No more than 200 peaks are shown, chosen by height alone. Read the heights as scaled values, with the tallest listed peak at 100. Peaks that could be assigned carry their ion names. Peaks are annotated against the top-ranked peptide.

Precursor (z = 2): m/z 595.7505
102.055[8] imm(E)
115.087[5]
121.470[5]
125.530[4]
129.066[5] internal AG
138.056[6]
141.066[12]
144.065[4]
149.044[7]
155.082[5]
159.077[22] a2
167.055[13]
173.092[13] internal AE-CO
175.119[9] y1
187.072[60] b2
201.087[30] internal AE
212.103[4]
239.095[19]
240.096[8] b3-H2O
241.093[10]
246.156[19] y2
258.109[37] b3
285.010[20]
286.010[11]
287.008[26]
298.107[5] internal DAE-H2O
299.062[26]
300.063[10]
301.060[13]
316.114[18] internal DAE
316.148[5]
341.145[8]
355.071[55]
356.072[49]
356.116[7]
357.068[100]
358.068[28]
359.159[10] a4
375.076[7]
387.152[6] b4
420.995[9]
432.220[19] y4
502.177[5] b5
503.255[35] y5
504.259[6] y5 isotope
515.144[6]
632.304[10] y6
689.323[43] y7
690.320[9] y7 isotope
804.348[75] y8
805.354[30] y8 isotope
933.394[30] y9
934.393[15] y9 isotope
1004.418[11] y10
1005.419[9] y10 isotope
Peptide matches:
  ADAEN[Deamidated]GEAGEAR [tentative]
Observed mass: 1189.486 Da

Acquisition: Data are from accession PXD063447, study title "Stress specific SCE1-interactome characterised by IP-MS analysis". Sampled organism(s): Arabidopsis thaliana. Sample conditions: material: root culture anti-GFP immunoprecipitate; genotype: pMDS1-SHR (GFP negative control line). Cleavage enzyme: trypsin. Acquisition instrument: Q Exactive.